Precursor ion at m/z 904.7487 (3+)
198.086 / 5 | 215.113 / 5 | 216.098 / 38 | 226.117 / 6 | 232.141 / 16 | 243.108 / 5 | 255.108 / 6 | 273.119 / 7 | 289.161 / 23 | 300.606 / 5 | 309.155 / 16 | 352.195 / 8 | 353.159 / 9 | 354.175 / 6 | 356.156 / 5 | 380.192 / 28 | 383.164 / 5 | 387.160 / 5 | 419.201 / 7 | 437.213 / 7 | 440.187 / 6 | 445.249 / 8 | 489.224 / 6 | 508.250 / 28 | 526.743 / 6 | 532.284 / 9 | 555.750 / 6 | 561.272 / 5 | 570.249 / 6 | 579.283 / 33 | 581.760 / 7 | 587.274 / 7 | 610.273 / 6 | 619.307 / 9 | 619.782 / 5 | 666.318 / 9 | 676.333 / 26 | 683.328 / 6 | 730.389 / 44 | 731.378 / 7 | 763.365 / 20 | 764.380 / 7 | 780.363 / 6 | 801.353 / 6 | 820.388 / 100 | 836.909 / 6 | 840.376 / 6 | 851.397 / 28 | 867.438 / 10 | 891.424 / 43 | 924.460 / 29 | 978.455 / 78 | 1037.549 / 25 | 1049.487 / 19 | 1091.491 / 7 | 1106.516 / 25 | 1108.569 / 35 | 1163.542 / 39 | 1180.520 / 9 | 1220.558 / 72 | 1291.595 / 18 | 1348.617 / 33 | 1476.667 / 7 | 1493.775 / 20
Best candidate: (ac)-AAPGPGAGAASGGASGGGAGAGGGASAGSGSSGVGGR (strong)
Elemental formula: C105H170N40O45
Error: -0.0 ppm
Explained intensity: 61%
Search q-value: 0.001
Species: Mus musculus
Measured neutral mass: 2711.224 Da
Order not fixed by the main ion series: A1-A10, S11-G17, G18-A19, G28-S29, G33-V34, G36-R37
Annotation: 198.086 is internal-ASG-18, 215.113 is y2-17, 216.098 is internal-ASG, 226.117 is internal-APG, 232.141 is y2, 243.108 is internal-GGGA, 273.119 is internal-ASGG, 289.161 is y3, 309.155 is internal-PGPG, 354.175 is internal-PGAGA, 380.192 is internal-PGPGA, 437.213 is y11-18^2, 445.249 is y5, 532.284 is y6, 619.307 is y7, 676.333 is y8, 763.365 is b10, 820.388 is y10, 891.424 is y11, 978.455 is y12, 1049.487 is y13, 1106.516 is y14, 1163.542 is y15, 1220.558 is y16, 1291.595 is y17, 1348.617 is y18, 1476.667 is y20

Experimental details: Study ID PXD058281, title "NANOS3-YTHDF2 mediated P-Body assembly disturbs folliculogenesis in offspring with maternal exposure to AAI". Taxon: Mus musculus. The study asks how maternal exposure to aristolochic acid I disturbs P-body assembly and RNA metabolism in neonatal mouse oocytes during primordial follicle formation. DDX6 immunoprecipitation followed by mass spectrometry was used to identify RNA-processing proteins associated with this P-body core component. The digestion used trypsin. Spectra from Q Exactive HF, fragmentation method HCD.